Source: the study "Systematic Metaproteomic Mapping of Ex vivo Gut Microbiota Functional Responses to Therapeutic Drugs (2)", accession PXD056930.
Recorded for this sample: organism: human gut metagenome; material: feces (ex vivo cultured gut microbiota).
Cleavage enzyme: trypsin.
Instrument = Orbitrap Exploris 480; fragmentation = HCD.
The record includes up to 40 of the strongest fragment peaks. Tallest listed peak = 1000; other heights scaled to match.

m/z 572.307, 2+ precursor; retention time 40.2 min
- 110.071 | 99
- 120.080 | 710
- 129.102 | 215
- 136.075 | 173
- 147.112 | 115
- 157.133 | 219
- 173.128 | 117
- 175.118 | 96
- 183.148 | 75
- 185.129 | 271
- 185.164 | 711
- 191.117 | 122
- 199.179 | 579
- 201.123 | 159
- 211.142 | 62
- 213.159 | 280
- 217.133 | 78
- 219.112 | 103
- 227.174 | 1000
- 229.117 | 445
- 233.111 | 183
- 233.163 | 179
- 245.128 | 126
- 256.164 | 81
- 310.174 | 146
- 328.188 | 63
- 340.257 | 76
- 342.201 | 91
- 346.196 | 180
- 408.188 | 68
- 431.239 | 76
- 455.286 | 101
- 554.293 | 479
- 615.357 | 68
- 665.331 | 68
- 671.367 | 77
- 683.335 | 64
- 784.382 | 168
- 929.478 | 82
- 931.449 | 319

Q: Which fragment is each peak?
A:
* 185.164 = a2
* 120.080 = imm. F
* 554.293 = y4
* 931.449 = y7
* 213.159 = b2
* 129.102 = y1-H2O
* 136.075 = imm. Y
* 784.382 = y6
* 310.174 = y2
* 147.112 = y1
* 408.188 = internal-PFY
* 665.331 = y5-H2O
* 683.335 = y5

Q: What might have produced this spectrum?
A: VLFTEPFYK
Confidence in the match: very strong
Likely co-fragmented peptide: LAAFLGSEDAQLAHFK (3+), giving b2 185.129, b3 256.164, y3 431.239, y5 615.357, y8 929.478